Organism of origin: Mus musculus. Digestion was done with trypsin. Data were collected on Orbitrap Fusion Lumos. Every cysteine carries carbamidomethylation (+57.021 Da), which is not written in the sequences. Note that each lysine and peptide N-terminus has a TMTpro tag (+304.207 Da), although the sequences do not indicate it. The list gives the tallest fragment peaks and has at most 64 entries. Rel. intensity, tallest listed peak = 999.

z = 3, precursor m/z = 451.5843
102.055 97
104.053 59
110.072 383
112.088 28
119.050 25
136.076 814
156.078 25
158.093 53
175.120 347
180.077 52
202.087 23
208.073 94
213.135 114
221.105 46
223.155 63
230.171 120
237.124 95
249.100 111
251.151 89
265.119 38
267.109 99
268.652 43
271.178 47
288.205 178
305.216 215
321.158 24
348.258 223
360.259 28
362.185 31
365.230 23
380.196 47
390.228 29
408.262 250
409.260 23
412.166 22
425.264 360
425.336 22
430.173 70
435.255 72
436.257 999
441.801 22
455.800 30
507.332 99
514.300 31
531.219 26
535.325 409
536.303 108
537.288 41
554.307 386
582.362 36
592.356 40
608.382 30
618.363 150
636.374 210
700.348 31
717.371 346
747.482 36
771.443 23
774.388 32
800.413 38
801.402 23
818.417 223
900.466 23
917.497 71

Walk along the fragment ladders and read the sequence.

For precursor m/z 451.5843 and charge 3+: neutral mass 1351.731 Da.

y series read C-terminus first; origin at water plus a proton (19.018):
y1 175.120: +156.102 = R
y2 288.205: +113.085 = L/I
y3 425.264: +137.059 = H
y4 554.307: +129.043 = E
y5 717.371: +163.064 = Y
y6 818.417: +101.046 = T
Last y ion to MH+: 534.32 = possibly M + V, after taking off the terminal +304.21

b ions, from the N-terminus, starting at a proton (1.007):
b1 436.257: +435.250 = M with the terminal +304.21
b2 535.325: +99.068 = V
b3 636.374: +101.049 = T

The peptide that matches is MVTYEHLR, with a calculated mass of 1351.724 Da. The ladders do not distinguish L from I.

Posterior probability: 99%
Annotation:
* 436.26 = b1
* 136.08 = immonium Y
* 535.33 = b2
* 554.31 = y4
* 110.07 = immonium H
* 425.26 = y3
* 175.12 = y1
* 717.37 = y5
* 408.26 = a1
* 818.42 = y6
* 305.22 = cleaved tag
* 636.37 = b3
* 288.21 = y2
* 618.36 = b3-H2O
* 213.14 = y3(2+)
* 249.10 = internal EH-H2O
* 507.33 = a2
* 267.11 = internal EH
* 102.06 = immonium E
* 237.12 = internal TY-CO
* 251.15 = internal HL
* 430.17 = internal YEH
* 223.16 = internal HL-CO
* 104.05 = immonium M
* 158.09 = y1-NH3
* 380.20 = internal EHL
* 271.18 = y2-NH3
* 268.65 = y4-H2O(2+)
* 265.12 = internal TY
* 800.41 = y6-H2O
* 362.19 = internal EHL-H2O
* 700.35 = y5-NH3
* 608.38 = a3
* 112.09 = immonium R-NH3
* 531.22 = internal TYEH
* 900.47 = y7-NH3
* 412.17 = internal YEH-H2O